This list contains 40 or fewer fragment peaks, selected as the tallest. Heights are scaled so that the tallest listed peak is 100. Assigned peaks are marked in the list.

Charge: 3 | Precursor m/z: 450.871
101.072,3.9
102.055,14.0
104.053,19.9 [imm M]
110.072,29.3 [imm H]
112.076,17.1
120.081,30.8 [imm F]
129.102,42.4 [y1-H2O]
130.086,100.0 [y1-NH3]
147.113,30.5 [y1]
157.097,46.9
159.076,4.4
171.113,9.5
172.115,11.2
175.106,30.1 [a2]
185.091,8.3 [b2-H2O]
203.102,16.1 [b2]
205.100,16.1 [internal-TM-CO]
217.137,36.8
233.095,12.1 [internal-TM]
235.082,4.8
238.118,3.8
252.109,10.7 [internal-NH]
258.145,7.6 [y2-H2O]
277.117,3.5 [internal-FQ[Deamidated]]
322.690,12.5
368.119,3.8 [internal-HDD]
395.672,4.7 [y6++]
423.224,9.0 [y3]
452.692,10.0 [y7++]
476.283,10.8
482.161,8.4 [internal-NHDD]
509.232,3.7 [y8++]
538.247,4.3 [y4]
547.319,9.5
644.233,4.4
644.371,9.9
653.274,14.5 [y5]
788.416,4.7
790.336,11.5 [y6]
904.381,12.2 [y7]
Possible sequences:
1. TTMINHDDFQ[Deamidated]K, probability 98%
Mods: deamidation on Q10; Formula: C57H87N15O21S; Calculated monoisotopic mass: 1349.5922 Da; Share of listed intensity explained: 68%; Bonds covered: 8 of 10; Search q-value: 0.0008; Precursor neutral mass: 1349.591 Da

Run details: The material is from Dreissena polymorpha. The protein sample was treated with trypsin for digestion. Instrument of acquisition: Q Exactive HF.